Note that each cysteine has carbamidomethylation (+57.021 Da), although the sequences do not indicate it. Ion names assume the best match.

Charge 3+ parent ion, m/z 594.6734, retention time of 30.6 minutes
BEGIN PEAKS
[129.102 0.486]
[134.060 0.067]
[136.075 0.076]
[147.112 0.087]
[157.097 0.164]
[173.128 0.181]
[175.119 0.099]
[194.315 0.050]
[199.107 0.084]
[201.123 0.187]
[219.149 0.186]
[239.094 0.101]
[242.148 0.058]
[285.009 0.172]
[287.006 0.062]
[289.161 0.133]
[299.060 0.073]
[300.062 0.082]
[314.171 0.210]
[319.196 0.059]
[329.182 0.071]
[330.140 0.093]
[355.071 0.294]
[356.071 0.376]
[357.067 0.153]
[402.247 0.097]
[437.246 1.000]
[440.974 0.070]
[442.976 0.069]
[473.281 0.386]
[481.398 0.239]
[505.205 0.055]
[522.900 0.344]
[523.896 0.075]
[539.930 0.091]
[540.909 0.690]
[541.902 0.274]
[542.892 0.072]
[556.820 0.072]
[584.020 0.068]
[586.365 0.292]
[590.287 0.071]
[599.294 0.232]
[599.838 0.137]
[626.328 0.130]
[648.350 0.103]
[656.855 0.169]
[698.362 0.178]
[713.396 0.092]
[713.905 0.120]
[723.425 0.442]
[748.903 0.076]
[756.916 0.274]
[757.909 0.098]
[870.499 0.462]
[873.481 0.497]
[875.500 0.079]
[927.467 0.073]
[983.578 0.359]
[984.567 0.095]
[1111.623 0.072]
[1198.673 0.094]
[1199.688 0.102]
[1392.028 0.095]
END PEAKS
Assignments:
175.119	y1
289.161	y2
402.247	y3
473.281	y4
586.365	y5
723.425	y6
870.499	y7
983.578	y8
1111.623	y9
1198.673	y10
599.838	y10++
656.855	y11++
713.396	y12++
756.916	y13++
157.097	b2
648.350	y11-NH3++
129.102	a2
329.182	int SQL
330.140	int NSQ
Best hit: GVLSLNSQLFHIAINR 0.99
Share of listed intensity explained: 35%
Backbone bonds with an ion: 14 of 15
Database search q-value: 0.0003
Measured neutral mass: 1780.998 Da

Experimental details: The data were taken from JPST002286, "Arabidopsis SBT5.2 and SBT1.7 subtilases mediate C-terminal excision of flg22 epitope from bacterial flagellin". Sample details: organism: Arabidopsis thaliana; strain: Columbia; material: native 2D gel piece of submerged culture medium; genotype: wild type; medium: B5 liquid medium with 1% sucrose; extract: in-gel Lys-C/trypsin digest; in-gel activity: highest active spot. Enzyme: trypsin. Acquisition: HCD on Q Exactive.